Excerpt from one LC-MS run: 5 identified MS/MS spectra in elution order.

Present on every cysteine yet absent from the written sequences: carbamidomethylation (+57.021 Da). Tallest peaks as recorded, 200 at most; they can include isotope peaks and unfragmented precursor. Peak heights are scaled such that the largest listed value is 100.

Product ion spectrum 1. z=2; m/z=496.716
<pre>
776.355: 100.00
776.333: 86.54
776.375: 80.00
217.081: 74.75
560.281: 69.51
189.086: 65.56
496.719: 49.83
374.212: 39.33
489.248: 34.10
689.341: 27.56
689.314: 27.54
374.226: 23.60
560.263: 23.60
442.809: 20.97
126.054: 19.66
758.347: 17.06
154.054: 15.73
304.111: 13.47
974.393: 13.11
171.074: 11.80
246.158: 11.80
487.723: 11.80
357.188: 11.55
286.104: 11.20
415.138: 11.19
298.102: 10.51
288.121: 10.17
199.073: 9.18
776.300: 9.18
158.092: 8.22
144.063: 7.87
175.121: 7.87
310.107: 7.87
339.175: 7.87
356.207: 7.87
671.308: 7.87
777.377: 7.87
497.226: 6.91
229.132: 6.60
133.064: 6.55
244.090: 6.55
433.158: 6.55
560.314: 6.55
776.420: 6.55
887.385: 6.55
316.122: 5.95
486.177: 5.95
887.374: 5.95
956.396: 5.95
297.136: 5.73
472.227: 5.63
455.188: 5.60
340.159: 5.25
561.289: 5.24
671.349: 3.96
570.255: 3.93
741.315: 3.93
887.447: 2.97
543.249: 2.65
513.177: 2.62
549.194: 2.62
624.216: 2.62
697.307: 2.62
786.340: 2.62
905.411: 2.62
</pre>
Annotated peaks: y1 +R 175.121; y2 +A 246.158; y3 +Q 374.212; y4 +D 489.248; y5 +A 560.281; y6 +E 689.314; y7 +S 776.355; y8 +E 905.411; b2 +SE 217.081; b3 +S 304.111; b4 +E 433.158; y1-NH3 158.092; y2-NH3 229.132; y3-H2O 356.207; y3-NH3 357.188; y5-NH3 543.249; y6-H2O 671.308; y7-H2O 758.347; y8-H2O 887.385; b2-H2O 199.073; b3-H2O 286.104; b4-H2O 415.138; b5-H2O 486.177; a2 189.086; prec-H2O(2+) 487.723; prec(2+) 496.719; int. SEA 288.121; prec(2+) isotope 497.226; y5 isotope 561.289
Possible sequences:
1) SESEADQAR | near certain, 99%
Matched intensity: 58%
Bond coverage: 8 of 8
Order not shown by the fragments: none

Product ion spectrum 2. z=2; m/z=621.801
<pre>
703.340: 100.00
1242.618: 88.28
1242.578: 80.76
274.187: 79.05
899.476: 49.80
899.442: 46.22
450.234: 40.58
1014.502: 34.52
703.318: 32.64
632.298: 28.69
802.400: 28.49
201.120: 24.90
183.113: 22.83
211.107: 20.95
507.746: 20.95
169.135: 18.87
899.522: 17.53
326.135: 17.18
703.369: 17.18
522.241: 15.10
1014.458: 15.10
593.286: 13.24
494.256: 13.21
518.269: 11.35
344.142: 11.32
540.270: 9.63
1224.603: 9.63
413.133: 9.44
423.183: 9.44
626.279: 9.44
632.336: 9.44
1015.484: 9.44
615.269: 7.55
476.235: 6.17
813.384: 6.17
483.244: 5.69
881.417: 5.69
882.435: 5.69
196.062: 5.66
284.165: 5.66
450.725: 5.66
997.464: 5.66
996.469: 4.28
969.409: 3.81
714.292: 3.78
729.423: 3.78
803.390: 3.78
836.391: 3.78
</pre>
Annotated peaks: y2 +VR 274.187; y5 +NED 632.298; y6 +A 703.340; y7 +V 802.400; y8 +P 899.442; y8(2+) 450.234; y9 +D 1014.502; y9(2+) 507.746; b3 +EVD 344.142; b5 +PV 540.270; b9 969.409; y5-NH3 615.269; y8-NH3 882.435; y9-H2O 996.469; y9-NH3 997.464; b2-H2O 211.107; b3-H2O 326.135; b4-H2O 423.183; b6-H2O 593.286; b8-H2O 836.391; a2 201.120; int. PVANED 626.279
Possible sequences:
1) EVDPVANEDVR | near certain, 99%
Matched intensity: 53%
Bond coverage: 6 of 10
Order not shown by the fragments: E1-V2, N7-D9, V10-R11

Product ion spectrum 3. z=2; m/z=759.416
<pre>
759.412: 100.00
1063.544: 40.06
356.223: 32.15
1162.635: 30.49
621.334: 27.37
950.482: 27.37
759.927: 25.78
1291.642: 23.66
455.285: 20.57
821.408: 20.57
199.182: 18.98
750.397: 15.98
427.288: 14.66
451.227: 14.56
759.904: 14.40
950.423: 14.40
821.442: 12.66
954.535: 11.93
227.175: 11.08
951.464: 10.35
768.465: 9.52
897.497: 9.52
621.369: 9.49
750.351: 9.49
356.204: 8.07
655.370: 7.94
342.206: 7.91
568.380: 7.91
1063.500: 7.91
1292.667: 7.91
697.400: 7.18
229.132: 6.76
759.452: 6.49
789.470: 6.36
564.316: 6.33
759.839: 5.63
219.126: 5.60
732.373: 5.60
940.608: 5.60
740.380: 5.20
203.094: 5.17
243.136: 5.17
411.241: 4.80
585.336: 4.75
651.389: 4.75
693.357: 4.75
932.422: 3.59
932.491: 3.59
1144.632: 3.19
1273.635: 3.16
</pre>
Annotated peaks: y3 +FER 451.227; y4 +L 564.316; y5 +G 621.334; y7 +AE 821.408; y9 +IE 1063.544; y11 +EV 1291.642; b2 +IL 227.175; b3 +E 356.223; b4 +V 455.285; b5 +I 568.380; b6 +E 697.400; b7 +A 768.465; b8 +E 897.497; y6-H2O 732.373; y11-H2O 1273.635; a2 199.182; a4 427.288; prec-H2O(2+) 750.397; prec(2+) 759.412; int. LE 243.136
Possible sequences:
1) ILEVIEAEGLFER | near certain, 99%
Matched intensity: 58%
Bond coverage: 9 of 12
Order not shown by the fragments: F11-R13

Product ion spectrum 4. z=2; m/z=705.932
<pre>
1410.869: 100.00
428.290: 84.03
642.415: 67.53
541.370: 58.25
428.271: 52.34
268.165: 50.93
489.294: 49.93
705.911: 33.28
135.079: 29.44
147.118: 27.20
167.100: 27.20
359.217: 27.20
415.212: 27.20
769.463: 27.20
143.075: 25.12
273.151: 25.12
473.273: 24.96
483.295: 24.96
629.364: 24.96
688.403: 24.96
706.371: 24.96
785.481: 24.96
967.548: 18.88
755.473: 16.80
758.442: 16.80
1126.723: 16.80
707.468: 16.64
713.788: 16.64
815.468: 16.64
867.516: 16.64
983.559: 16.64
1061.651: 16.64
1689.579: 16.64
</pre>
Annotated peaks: y4 428.290; y5 +I 541.370; y6 +T 642.415; b4 415.212; b9 983.559; b3-H2O 268.165
Possible sequences:
1) ATIEQLLTIPLAK | very likely, 90%
Matched intensity: 29%
Bond coverage: 4 of 12
Order not shown by the fragments: A1-E4, Q5-L7, P10-K13

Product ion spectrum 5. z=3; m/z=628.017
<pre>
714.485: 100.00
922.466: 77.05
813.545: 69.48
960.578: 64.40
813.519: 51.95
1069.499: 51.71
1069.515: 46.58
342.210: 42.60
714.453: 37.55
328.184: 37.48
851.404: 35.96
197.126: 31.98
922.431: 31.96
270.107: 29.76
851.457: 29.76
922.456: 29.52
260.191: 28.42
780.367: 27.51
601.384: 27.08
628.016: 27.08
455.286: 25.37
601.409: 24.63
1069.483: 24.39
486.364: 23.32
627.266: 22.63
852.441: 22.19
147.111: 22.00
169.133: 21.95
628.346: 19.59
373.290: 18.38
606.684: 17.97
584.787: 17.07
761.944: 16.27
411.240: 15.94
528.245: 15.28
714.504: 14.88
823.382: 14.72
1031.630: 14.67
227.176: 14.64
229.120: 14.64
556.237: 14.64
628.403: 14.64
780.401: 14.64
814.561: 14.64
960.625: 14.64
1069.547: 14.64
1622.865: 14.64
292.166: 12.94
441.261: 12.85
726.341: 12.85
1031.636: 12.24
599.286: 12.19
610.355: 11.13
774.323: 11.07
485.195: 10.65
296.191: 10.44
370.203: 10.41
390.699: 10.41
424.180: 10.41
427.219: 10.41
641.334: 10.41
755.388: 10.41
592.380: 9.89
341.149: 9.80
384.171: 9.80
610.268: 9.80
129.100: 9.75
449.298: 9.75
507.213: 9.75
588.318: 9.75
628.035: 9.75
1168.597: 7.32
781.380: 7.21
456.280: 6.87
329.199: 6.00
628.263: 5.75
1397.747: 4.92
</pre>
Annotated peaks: y1 +K 147.111; y4 +LLL 486.364; y5 +D 601.384; y6 +I 714.485; y7 +V 813.545; y8 +M[Oxidation] 960.578; y9 +A 1031.630; b2 +VP 197.126; b3 +V 296.191; b9 780.401; b11 +AA 922.466; b12 +M[Oxidation] 1069.499; b17 1622.865; a2 169.133; prec-CH4SO(3+) 606.684; prec(3+) 628.016; int. PGD 270.107; int. IDLL 455.286; prec(3+) isotope 628.346
Possible sequences:
1) VPVPGDTGGAAM[Oxidation]VIDLLLK | near certain, 99%
Matched intensity: 40%
Bond coverage: 11 of 18
Order not shown by the fragments: V1-P2, P4-G9

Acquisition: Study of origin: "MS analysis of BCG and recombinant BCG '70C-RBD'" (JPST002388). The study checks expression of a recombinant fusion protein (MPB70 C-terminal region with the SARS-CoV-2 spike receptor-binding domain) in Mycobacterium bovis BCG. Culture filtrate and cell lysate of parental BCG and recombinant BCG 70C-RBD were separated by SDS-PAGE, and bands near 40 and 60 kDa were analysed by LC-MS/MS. Sample details: organism: Mycobacterium bovis BCG; medium: Sauton medium; extract: SDS-PAGE gel band, in-gel trypsin digest. The protein sample was treated with trypsin for digestion. Instrument for these spectra: TripleTOF 5600.